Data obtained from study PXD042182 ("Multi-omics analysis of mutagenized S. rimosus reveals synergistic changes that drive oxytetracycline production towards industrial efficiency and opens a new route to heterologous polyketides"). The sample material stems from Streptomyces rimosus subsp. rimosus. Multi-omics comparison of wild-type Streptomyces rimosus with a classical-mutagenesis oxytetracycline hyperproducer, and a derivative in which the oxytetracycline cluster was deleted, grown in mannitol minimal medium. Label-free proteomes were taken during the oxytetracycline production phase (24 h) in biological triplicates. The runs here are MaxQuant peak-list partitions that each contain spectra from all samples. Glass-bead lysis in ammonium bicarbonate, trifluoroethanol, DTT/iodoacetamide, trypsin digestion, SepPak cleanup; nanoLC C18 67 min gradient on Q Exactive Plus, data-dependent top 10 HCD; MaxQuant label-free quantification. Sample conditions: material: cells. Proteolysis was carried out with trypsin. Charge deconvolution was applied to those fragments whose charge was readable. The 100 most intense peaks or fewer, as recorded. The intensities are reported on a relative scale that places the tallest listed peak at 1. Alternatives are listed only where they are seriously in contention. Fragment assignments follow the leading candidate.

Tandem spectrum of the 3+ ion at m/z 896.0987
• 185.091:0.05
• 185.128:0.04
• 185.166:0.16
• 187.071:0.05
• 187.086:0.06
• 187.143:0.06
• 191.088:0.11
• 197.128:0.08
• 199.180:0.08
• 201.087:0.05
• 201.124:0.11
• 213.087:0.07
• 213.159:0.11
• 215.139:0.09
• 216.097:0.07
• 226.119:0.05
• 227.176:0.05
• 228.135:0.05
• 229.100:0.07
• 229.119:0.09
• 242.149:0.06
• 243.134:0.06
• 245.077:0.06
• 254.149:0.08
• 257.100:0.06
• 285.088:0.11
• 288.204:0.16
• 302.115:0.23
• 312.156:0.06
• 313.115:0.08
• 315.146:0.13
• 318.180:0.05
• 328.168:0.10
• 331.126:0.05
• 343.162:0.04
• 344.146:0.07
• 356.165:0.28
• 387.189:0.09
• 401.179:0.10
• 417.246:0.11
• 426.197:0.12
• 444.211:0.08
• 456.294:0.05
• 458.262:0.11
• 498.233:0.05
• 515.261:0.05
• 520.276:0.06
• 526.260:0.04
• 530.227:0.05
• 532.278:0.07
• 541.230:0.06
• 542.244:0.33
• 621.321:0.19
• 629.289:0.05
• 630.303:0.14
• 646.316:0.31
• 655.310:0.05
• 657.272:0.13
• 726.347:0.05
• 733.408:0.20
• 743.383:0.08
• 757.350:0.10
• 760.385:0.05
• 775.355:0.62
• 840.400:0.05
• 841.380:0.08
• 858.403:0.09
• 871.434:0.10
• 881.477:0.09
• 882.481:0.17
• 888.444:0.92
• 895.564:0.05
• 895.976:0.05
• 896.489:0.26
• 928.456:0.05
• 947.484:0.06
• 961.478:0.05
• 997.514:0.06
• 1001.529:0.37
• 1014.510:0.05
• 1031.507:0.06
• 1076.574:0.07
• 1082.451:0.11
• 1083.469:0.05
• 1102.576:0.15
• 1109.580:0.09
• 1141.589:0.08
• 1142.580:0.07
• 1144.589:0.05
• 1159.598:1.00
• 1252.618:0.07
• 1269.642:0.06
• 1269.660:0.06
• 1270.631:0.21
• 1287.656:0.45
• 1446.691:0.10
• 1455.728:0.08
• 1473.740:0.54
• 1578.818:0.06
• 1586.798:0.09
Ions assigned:
  1159.598 y10+
  888.444 y7+
  775.355 y6+
  1473.740 y12+
  1287.656 y11+
  1001.529 y8+
  542.244 b4+
  646.316 y5+
  356.165 b3+
  302.115 internal WD
  1270.631 y11-NH3+
  288.204 y2+
  185.166 internal LV-CO
  1102.576 y9+
  315.146 y5-NH3++
  657.272 b5+
  201.124 internal DL-CO
  417.246 y3+
  213.159 internal LV
  328.168 a3+
  757.350 y6-H2O+
  229.119 internal DL
  215.139 internal TL
  199.180 internal LL-CO
  197.128 internal TL-H2O
  1141.589 y10-H2O+
  1455.728 y12-H2O+
  444.211 internal LDNT
  313.115 internal DNT-H2O
  532.278 y4+
  229.100 a2+
  344.146 internal DLD
  216.097 internal NT
  1269.642 y11-H2O+
  187.143 internal TL-CO
  243.134 internal LE
  245.077 internal DE
  530.227 internal WDLD
  227.176 internal LL
  331.126 internal DNT
  629.289 y5-NH3+
  515.261 internal NTLW
  343.162 internal LDN
Best match: C(pyrocam)LVWDLDNTLWQGTLLENDELR
Match confidence: favoured, 75%